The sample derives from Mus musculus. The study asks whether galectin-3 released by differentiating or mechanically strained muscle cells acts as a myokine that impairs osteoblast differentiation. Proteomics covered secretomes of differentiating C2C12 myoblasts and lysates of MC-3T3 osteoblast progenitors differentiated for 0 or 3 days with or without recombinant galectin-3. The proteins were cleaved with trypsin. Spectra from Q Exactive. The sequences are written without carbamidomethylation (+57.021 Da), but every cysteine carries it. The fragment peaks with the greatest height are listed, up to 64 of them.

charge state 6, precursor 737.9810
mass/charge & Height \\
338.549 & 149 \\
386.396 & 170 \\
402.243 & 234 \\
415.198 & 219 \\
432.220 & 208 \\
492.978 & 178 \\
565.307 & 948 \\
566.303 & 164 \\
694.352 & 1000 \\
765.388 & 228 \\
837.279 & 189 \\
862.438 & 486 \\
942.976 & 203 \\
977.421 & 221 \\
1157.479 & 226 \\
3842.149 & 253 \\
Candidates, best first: {"SLTMVEDNEDDDEDGEELLHHHRGSHCSGSGDPAEYNLR": "60%"}
Matched peaks:
- y3, 402.243
- b4-H2O, 415.198
- y4, 565.307
- y5, 694.352
- y6, 765.388
- y7, 862.438
- y26(3+), 977.421